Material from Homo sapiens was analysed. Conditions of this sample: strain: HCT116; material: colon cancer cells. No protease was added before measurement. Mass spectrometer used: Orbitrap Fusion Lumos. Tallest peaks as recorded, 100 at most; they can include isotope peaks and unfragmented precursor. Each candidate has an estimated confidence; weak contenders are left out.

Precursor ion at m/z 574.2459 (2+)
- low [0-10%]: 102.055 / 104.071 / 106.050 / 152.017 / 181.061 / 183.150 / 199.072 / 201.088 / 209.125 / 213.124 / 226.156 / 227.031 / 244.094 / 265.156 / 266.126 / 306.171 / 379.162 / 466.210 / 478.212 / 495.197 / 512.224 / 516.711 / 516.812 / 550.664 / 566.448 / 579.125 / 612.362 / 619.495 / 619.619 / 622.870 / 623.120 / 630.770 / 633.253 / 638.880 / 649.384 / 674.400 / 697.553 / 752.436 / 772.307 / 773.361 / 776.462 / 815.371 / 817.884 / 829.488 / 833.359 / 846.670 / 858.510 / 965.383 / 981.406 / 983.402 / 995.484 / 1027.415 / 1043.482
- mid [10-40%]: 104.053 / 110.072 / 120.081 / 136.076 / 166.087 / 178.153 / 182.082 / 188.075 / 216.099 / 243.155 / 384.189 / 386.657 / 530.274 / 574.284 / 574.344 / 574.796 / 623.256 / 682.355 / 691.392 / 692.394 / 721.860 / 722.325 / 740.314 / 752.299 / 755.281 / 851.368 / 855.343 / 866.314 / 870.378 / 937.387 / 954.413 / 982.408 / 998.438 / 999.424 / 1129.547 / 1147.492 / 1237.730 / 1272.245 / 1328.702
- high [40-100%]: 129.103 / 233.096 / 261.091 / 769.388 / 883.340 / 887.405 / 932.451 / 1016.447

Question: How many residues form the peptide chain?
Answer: Number of residues: 9.

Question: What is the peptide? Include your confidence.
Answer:
1. MENENHQVF, probability 0.99

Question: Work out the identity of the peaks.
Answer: immonium E (102.055), immonium M (104.053), immonium H (110.072), immonium F (120.081), y1 (166.087), a2 (233.096), b2 (261.091), y2 (265.156), internal-NENH (495.197), y4 (530.274), b6 (755.281), y6 (773.361), a7 (855.343), b7-NH3 (866.314), y7-NH3 (870.378), b7 (883.340), y7 (887.405), a8 (954.413), b8-NH3 (965.383), b8 (982.408), y8-H2O (998.438), y8-NH3 (999.424), y8 (1016.447), prec (1147.492)

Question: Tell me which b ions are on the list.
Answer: b2, b6, b7 and b8.

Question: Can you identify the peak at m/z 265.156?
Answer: m/z 265.156, ion y2, the last 2 residues (VF), charge 1+.